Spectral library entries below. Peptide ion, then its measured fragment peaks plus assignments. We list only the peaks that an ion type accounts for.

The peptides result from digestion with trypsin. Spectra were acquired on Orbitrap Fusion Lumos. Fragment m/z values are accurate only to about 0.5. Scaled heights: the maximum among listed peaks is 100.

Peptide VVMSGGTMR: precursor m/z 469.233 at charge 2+
171.2 18 a2+
199.2 12 b2+
419.8 3 y8++
464.2 3 y4+
521.3 12 y5+
608.3 38 y6+
721.4 8 y7-H2O+
739.4 100 y7+
838.4 12 y8+
Probability correct: 0.99

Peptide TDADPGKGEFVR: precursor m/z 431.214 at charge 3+
175.1 3 y1+
189.1 4 a2+
217.1 9 b2+
288.2 2 b3+
368.4 6 y6++
396.9 6 y7++
403.2 3 b4+
421.3 5 y3+
445.4 100 y8++
532.4 3 y4-H2O+
538.5 10 y10++
550.4 2 y4+
596.0 14 y11++
607.4 29 y5+
735.5 9 y6+
792.5 25 y7+
889.5 13 y8+
Probability correct: 0.99

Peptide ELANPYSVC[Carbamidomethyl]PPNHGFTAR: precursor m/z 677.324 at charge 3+
498.8 33 y9++
535.1 24 y14+++
551.4 12 y5+
578.8 18 y10++
671.8 42 y12++ or b12++
688.4 9 y6+ or b6+
753.7 22 y13++
802.1 69 y14++ or y7+
894.7 79 y16++
899.3 19 y8+
996.6 100 y9+
1156.6 47 y10+
1255.7 13 y11+
1342.8 16 y12+ or b12+
Probability correct: 0.99